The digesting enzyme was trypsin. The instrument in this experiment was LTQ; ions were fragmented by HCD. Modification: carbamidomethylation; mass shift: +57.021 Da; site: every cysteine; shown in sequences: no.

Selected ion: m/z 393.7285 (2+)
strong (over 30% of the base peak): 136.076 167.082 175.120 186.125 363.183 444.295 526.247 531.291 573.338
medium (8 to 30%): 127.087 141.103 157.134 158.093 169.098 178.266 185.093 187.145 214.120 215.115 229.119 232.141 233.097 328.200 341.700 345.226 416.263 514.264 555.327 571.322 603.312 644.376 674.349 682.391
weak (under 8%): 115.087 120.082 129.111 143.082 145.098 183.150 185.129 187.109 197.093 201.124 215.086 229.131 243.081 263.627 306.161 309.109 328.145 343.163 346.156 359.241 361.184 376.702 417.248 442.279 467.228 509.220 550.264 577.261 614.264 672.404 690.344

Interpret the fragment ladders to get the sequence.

In neutral form, the 2+ precursor at m/z 393.7285 has a mass of 785.442 Da.

y series from the C-terminal end, starting value H2O + H+ (19.018):
y1 175.120: +156.102 = R
y2 232.141: +57.021 = G
y3 345.226: +113.085 = L/I
y4 444.295: +99.069 = V
y5 573.338: +129.043 = E
y6 672.404: +99.066 = V
Remaining mass between the last y ion and MH+: 114.05 = N

b ladder from the N-terminus, baseline proton = 1.007:
b2 214.120: +213.113 = a gap that could be G + R, or N + V
b3 343.163: +129.043 = E

Matched to NVEVIGR, 785.440 Da calc. The steps do not tell L from I, so the letters chosen there are not shown by the ladders.

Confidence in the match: very high, 99%
Ion assignments: y1-NH3+ 158.093; y1+ 175.120; a2+ 186.125; b2-NH3+ 197.093; internal VE-CO 201.124; b2+ 214.120; y2-NH3+ 215.115; internal VE 229.119; y2+ 232.141; y3-NH3+ 328.200; b3+ 343.163; y3+ 345.226; y4+ 444.295; y5-H2O+ 555.327; y5+ 573.338; y6+ 672.404